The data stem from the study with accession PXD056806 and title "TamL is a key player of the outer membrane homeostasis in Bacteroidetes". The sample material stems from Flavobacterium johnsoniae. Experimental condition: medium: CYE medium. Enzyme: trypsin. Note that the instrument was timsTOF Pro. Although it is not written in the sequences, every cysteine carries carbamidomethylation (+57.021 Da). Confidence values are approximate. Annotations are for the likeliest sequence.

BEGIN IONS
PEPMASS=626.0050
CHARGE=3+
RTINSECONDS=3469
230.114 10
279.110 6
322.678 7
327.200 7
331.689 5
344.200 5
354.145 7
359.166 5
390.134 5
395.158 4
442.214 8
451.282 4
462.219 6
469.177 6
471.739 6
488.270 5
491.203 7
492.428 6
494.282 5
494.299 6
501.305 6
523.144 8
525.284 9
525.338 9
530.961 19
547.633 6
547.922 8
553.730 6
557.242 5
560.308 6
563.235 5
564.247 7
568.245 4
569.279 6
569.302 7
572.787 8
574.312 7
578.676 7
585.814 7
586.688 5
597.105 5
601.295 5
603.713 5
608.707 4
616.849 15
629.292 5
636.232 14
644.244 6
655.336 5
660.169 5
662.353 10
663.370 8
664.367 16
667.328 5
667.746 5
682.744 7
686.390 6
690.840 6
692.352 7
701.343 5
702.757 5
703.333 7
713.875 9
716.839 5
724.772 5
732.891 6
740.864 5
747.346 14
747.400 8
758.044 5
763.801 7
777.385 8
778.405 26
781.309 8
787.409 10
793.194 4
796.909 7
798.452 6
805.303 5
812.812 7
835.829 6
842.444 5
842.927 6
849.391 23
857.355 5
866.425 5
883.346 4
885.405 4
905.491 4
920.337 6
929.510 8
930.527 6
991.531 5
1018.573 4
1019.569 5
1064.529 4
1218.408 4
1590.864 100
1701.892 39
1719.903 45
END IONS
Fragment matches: 322.678 y5-H2O++; 331.689 y5++; 530.961 y13+++; 560.308 y9++; 616.849 y10++; 662.353 y5; 686.390 int. PNFITI; 713.875 b13++; 747.400 y12++; 777.385 y6; 787.409 y13-NH3++; 905.491 y7; 1018.573 y8; 1019.569 y8 M+1; 1590.864 y13; 1701.892 y14-H2O; 1719.903 y14
Proposed peptides:
- GVEPNFITIKDPDRFK (secure, 99%)
Mods: none
Error: +2.2 ppm
Share of listed intensity explained: 35%
Bonds covered: 10 of 15
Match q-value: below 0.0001
Measured neutral mass: 1874.993 Da